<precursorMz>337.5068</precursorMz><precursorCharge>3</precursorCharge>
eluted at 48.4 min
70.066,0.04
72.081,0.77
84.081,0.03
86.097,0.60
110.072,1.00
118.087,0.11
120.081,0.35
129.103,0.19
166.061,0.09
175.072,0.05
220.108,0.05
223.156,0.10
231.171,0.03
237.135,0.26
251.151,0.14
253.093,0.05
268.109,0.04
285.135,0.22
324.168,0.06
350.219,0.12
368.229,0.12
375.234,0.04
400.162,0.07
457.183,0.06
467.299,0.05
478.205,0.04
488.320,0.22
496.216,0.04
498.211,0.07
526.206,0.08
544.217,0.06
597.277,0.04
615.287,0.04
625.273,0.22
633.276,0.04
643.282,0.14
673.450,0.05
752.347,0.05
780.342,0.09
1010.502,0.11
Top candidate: FHDGSVHIV
Confidence: very high
Also possible: nothing close
Mass error: +0.4 ppm; Matched intensity: 82%; Backbone bonds with an ion: 7 of 8; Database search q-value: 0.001; Protein match: Mediator of RNA polymerase II transcription subunit 16 (MED16, Q9Y2X0); Location: 386-394; Measured neutral mass: 1009.499 Da
Peak identities: 72.081 -> imm(V), 86.097 -> imm(L/I), 110.072 -> imm(H), 118.087 -> y1, 120.081 -> imm(F), 223.156 -> int. HI-CO, 231.171 -> y2, 237.135 -> int. VH, 251.151 -> int. HI, 253.093 -> int. HD, 285.135 -> b2, 324.168 -> int. SVH, 350.219 -> y3-H2O, 368.229 -> y3, 400.162 -> b3, 457.183 -> b4, 467.299 -> y4, 526.206 -> b5-H2O, 544.217 -> b5, 615.287 -> a6, 625.273 -> b6-H2O, 643.282 -> b6, 752.347 -> a7, 780.342 -> b7, 1010.502 -> parent

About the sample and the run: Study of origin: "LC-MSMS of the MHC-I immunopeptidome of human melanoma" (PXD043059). Derived from Homo sapiens. Conditions of this sample: extract: MHC class I immunoprecipitated peptides. No digest: the peptides were measured without adding a protease. The mass spectrometer used for acquisition was orbitrap.